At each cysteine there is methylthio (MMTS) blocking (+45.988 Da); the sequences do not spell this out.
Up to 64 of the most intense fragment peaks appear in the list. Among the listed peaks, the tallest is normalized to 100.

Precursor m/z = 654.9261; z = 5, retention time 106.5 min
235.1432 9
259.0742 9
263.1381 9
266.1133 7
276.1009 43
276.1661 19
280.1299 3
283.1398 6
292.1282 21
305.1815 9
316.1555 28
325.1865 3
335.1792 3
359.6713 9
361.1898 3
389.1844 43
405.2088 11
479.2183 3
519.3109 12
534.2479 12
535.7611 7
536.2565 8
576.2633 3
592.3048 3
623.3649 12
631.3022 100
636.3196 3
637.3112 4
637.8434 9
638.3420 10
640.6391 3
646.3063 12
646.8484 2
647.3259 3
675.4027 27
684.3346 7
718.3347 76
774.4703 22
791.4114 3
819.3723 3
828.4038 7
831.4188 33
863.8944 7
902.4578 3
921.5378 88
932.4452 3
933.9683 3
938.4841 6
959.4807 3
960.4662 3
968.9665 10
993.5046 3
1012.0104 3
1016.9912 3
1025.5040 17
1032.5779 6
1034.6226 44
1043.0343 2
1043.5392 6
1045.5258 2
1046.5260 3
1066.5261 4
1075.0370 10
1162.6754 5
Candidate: NPAPM(+15.99)HGHVILGSDHM(+15.99)PILVYQISPEETR
Assignment confidence: 0.99
Precursor mass error: -0.6 ppm | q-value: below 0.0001 | Neutral mass: 3269.594 Da | Order taken from the database: N1-A3, P4-V9, G12-M16, P17-I18, T28-R29
Interpreted peaks: VY-CO internal 235.14, VY internal 263.14, b3-NH3 266.11, y2 276.17, b3 283.14, YQ internal 292.13, y5²⁺ 316.16, y6²⁺ 359.67, y3 405.21, b9²⁺ 479.22, y4 534.25, b10²⁺ 535.76, b16³⁺ 576.26, b11²⁺ 592.30, y5 631.30, b18³⁺ 646.31, y6 718.33, y7 831.42, b16²⁺ 863.89, y8 959.48, b18²⁺ 968.97, b19-NH3²⁺ 1016.99, b19²⁺ 1025.50, b20-NH3²⁺ 1066.53, b20²⁺ 1075.04

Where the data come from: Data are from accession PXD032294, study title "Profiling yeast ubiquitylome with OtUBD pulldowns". This sample is of Saccharomyces cerevisiae origin. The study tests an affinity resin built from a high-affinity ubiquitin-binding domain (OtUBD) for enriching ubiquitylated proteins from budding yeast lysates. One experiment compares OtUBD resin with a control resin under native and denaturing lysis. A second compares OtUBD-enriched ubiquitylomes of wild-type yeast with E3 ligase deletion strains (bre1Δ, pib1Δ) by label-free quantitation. Sample conditions: material: whole cell lysate, affinity pulldown eluate; medium: YPD; time: mid-exponential phase. The digesting enzyme was trypsin. The mass spectrometer was Q Exactive.